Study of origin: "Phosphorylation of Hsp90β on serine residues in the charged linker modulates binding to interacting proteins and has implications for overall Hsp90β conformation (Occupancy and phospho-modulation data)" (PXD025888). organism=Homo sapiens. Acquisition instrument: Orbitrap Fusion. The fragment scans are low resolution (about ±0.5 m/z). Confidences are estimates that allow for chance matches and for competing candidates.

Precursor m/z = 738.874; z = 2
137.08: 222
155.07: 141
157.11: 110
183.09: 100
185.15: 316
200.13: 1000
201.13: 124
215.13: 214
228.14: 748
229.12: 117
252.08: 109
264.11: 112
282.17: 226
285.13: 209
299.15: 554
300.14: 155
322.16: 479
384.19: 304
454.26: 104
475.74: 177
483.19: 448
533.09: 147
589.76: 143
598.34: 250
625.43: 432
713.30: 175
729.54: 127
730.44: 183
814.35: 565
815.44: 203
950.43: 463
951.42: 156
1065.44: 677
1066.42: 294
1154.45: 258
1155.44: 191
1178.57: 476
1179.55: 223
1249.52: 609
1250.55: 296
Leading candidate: NIALDK[+8.0142]TDDSNPR[+10.0083]
How sure: 99%
PTMs: a heavy SILAC label on K6 and a heavy SILAC label on R13; Elemental formula: C47[13C]12H99N13[15N]6O24; Share of listed intensity explained: 71%; Bond coverage: 9 of 12; From protein: WD repeat-containing protein 70 (WDR70, Q9NW82); Protein positions: 591-603; Taxon: Homo sapiens; Observed mass: 1475.733 Da; Order not fixed by the main ion series: N1-I2, S10-P12
Fragment annotation: 185.15 -> y1; 483.19 -> y4; 598.34 -> y5; 713.30 -> y6; 814.35 -> y7; 950.43 -> y8; 475.74 -> y8++; 1065.44 -> y9; 1178.57 -> y10; 1249.52 -> y11; 625.43 -> y11++; 228.14 -> b2; 299.15 -> b3; 264.11 -> y2-H2O; 200.13 -> a2; 282.17 -> y2 or b3-NH3; 815.44 -> y7 isotope; 951.42 -> y8 isotope; 1066.42 -> y9 isotope; 1179.55 -> y10 isotope; 1250.55 -> y11 isotope